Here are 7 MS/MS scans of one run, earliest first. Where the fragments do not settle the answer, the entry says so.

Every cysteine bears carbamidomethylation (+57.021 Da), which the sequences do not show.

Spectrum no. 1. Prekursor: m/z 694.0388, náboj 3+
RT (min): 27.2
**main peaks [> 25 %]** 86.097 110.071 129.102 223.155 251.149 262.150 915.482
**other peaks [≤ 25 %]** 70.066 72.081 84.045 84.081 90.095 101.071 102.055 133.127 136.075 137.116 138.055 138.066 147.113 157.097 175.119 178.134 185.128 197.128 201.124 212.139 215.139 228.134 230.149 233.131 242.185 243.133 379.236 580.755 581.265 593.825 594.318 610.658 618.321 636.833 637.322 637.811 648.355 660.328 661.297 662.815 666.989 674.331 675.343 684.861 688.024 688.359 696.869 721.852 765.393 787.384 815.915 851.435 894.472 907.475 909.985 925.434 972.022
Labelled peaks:
175.119: y1
262.150: y2
618.321: y6
894.472: y8
696.869: y13++
765.393: y14++
815.915: y15++
851.435: y16++
915.482: y17++
610.658: y17+++
972.022: y18++
648.355: y18+++
251.149: b2
593.825: b11++
909.985: b17++
223.155: a2
688.359: parent-NH3+++
185.128: internal-IA
242.185: internal-LK
84.081: Imm-K-NH3
86.097: Imm-L/I
110.071: Imm-H
136.075: Imm-Y
Possible peptides:
1) HLKATHGGRIDYIAGLDSR [very strong, 99%]
PTMs: none
Protein: Adenine phosphoribosyltransferase (APRT, P07741)
Neutral mass: 2079.095 Da

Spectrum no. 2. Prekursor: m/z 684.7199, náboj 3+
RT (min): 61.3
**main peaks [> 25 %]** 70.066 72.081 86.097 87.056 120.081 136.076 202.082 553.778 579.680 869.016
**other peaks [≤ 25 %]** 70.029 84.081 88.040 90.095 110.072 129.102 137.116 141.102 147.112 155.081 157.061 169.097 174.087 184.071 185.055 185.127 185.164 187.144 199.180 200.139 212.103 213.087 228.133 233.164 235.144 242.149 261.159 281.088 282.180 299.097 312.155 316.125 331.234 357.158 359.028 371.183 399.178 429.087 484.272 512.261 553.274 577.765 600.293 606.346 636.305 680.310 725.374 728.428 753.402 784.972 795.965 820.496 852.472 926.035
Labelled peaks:
147.112: y1
331.234: y3
728.428: y13++
784.972: y14++
820.496: y15++
869.016: y16++
579.680: y16+++
926.035: y17++
202.082: b2
316.125: b3
129.102: y1-H2O
184.071: b2-H2O
185.055: b2-NH3
299.097: b3-NH3
87.056: a1
174.087: a2
141.102: internal-PA-CO
169.097: internal-PA
185.127: internal-AL
200.139: internal-KA
212.103: internal-NP
228.133: internal-LN
282.180: internal-PAL
70.066: Imm-P
84.081: Imm-K-NH3
86.097: Imm-L/I
88.040: Imm-D
Possible peptides:
1) NSNPALNDNLEKGLLKALK [strong, 90%]
PTMs: none
Protein: Chloride intracellular channel protein 1 (CLIC1, O00299)
Neutral mass: 2051.138 Da

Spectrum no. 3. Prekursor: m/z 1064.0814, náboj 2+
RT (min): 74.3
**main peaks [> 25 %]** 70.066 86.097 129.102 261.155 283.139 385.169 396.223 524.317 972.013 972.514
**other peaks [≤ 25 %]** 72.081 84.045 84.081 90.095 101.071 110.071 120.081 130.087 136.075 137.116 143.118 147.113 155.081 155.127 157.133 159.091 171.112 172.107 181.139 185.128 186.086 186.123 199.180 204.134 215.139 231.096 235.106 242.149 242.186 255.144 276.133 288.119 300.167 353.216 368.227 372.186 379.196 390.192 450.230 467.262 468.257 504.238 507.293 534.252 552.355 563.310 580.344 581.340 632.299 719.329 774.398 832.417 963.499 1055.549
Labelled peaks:
147.113: y1
204.134: y2
261.155: y3
504.238: y5
632.299: y6
719.329: y7
832.417: y8
774.398: y14++
972.013: y18++
185.128: b2
467.262: b5
580.344: b6
129.102: y1-H2O
130.087: y1-NH3
186.123: y2-H2O
372.186: y4-H2O
963.499: y18-NH3++
450.230: b5-NH3
157.133: a2
283.139: internal-PGQ
396.223: internal-LPGQ
524.317: internal-PGQLK
70.066: Imm-P
84.045: Imm-E-H2O
84.081: Imm-K-NH3
86.097: Imm-L/I
101.071: Imm-Q
120.081: Imm-F
972.514: y18++ M+1
Possible peptides:
1) ALPGQLKPFETLLSQNQ[+0.9840]GGK [strong, 95%]
PTMs: deamidation on Q17
Protein: Glutathione S-transferase P (GSTP1, P09211)
Neutral mass: 2126.148 Da

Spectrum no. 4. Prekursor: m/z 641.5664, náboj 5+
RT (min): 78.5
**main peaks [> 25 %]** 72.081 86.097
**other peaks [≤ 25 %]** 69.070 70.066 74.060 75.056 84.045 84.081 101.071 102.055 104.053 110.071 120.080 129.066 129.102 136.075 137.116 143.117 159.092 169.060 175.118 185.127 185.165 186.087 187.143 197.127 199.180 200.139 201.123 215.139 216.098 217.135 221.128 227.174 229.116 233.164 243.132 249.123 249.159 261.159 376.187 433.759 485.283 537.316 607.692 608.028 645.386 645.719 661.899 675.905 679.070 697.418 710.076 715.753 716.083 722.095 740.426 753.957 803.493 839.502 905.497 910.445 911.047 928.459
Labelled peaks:
175.118: y1
433.759: y7++
661.899: y11++
697.418: y12++
753.957: y13++
803.493: y14++
911.047: y16++
607.692: y16+++
645.386: y17+++
679.070: y18+++
243.132: b2
928.459: b8
200.139: y3-NH3++
910.445: b8-H2O
102.055: a1
215.139: a2
185.127: internal-LA
201.123: internal-LS
216.098: internal-SQ
229.116: internal-VE
72.081: Imm-V
74.060: Imm-T
84.045: Imm-E-H2O
84.081: Imm-K-NH3
86.097: Imm-L/I
101.071: Imm-Q
110.071: Imm-H
608.028: y16+++ M+1
645.719: y17+++ M+1
Possible peptides:
1) ELAKVEEEIQTLSQVLAAKEKHLAEIKR [strong, 90%]
PTMs: none
Protein: Tumor protein D52 (TPD52, P55327)
Neutral mass: 3202.796 Da

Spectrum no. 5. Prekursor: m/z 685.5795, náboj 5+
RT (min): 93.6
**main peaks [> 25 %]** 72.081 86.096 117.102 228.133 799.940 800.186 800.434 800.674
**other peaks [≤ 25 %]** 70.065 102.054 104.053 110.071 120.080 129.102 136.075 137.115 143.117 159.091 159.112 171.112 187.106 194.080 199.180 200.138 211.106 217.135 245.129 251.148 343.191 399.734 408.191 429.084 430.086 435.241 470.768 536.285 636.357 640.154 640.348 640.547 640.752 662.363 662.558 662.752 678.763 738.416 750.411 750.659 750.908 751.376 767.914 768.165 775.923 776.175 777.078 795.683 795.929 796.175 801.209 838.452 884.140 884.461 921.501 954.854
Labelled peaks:
636.357: y4
751.376: y5
800.434: y20+++
921.501: y23+++
228.133: b2
662.363: b6
129.102: y1-H2O
211.106: b2-NH3
200.138: a2
143.117: internal-GL-CO
171.112: internal-GL
251.148: internal-IH
70.065: Imm-P
72.081: Imm-V
86.096: Imm-L/I
104.053: Imm-M
110.071: Imm-H
120.080: Imm-F
136.075: Imm-Y
159.091: Imm-W
Possible peptides:
1) VQPTHVIHLAAMVGGLFRNIKYNLDFWRK [weak, 60%]
Neutral mass: 3422.861 Da

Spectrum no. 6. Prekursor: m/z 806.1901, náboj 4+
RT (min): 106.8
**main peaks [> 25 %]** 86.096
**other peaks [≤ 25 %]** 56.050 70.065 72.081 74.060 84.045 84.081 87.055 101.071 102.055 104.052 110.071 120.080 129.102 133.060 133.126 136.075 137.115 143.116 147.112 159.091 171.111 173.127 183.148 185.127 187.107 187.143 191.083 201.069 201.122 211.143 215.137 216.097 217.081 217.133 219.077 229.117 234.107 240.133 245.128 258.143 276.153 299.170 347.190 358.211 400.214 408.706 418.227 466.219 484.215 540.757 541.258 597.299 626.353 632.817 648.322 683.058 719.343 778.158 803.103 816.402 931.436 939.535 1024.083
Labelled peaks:
147.112: y1
74.060: y1++
276.153: y2
648.322: y5
816.402: y7
408.706: y7++
931.436: y8
466.219: y8++
211.143: b2
358.211: b3
626.353: b16+++
1024.083: b18++
683.058: b18+++
129.102: y1-H2O
258.143: y2-H2O
183.148: a2
143.116: internal-LG-CO
171.111: internal-LG
185.127: internal-LA
201.122: internal-ID-CO
217.133: internal-PF-CO
229.117: internal-ID
245.128: internal-PF
541.258: internal-PAEKD
70.065: Imm-P
84.045: Imm-E-H2O
84.081: Imm-K-NH3
86.096: Imm-L/I
87.055: Imm-N
102.055: Imm-E
104.052: Imm-M
120.080: Imm-F
Possible peptides:
1) LPFPIIDDRNRELAILLGMLDPAEKDEK [strong, 90%]
PTMs: none
Protein: Peroxiredoxin-6 (PRDX6, P30041)
Neutral mass: 3220.731 Da

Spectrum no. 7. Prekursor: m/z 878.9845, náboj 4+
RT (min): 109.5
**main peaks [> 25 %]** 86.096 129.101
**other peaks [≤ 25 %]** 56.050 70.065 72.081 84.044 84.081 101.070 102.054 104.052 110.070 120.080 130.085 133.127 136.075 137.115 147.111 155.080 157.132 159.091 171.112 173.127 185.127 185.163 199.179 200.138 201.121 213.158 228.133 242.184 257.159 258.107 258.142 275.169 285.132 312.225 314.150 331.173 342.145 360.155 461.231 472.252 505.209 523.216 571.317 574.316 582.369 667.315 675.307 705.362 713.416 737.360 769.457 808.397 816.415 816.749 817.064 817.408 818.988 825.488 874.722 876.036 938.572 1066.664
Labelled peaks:
147.111: y1
275.169: y2
461.231: y4
574.316: y5
705.362: y6
667.315: y11++
816.415: y22+++
185.127: b2
825.488: b8
938.572: b9
1066.664: b10
582.369: b11++
769.457: b15++
818.988: b16++
129.101: y1-H2O
130.085: y1-NH3
257.159: y2-H2O
258.142: y2-NH3
157.132: a2
874.722: parent-NH3++++
155.080: internal-PG
171.112: internal-LG
173.127: internal-SL-CO
185.163: internal-LV-CO
200.138: internal-NL-CO
201.121: internal-SL
213.158: internal-LV
228.133: internal-NL
242.184: internal-LK
258.107: internal-EQ
360.155: internal-IMD
472.252: internal-PGGFL
571.317: internal-PGGFLV
70.065: Imm-P
72.081: Imm-V
84.044: Imm-E-H2O
84.081: Imm-K-NH3
86.096: Imm-L/I
101.070: Imm-Q
102.054: Imm-E
104.052: Imm-M
120.080: Imm-F
136.075: Imm-Y
816.749: y22+++ M+1
Possible peptides:
1) ALRNLGSLLKPGGFLVIMDALKSSYYMIGEQK [strong, 90%]
PTMs: none
Protein: Nicotinamide N-methyltransferase (NNMT, P40261)
Neutral mass: 3511.909 Da

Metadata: Derived from Homo sapiens. Experimental condition: strain: U2OS; material: cells; method: SILAC labelling, Q Exactive. The peptides come from proteins digested with trypsin. Peptide fragmentation: HCD.